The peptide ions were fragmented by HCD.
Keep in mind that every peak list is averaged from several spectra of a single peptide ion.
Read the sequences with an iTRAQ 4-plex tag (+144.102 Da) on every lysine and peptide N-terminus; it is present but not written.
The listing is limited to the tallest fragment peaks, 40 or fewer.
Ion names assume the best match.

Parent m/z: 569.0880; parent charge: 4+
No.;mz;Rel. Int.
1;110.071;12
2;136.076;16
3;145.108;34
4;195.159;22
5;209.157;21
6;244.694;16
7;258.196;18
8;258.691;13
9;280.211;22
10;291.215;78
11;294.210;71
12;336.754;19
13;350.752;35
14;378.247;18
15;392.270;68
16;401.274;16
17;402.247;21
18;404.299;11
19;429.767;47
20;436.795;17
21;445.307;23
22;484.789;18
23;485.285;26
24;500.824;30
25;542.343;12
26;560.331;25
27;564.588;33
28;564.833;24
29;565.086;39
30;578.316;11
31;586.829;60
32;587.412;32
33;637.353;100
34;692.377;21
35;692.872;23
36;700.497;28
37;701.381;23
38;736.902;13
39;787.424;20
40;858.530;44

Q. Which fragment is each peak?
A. 637.353 = y10++; 294.210 = b3++; 392.270 = b5-H2O++; 586.829 = y9++; 429.767 = y6++; 858.530 = y6; 565.086 = parent-NH3++++ 13C; 350.752 = b4++; 145.108 = tag ion; 564.588 = parent-H2O++++; 587.412 = b3; 500.824 = b7++; 700.497 = b4; 485.285 = y7-NH3++; 564.833 = parent-NH3++++; 692.872 = y11-NH3++; 701.381 = y11++; 402.247 = y3; 209.157 = b1++; 692.377 = y11-H2O++; 787.424 = y13++; 484.789 = y7-H2O++; 436.795 = b6++; 401.274 = b5++; 258.691 = b2++; 736.902 = y12++; 542.343 = b8-H2O++; 578.316 = y9-NH3++

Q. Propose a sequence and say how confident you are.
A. KVALTAQTGEQPSKINR
Match confidence: 0.99

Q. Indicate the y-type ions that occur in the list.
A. y3, y6, y9, y10, y11, y12 and y13.

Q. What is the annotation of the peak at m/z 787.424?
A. Peak at m/z 787.424, assigned y13++: the last 13 residues (TAQTGEQPSKINR), charge 2+.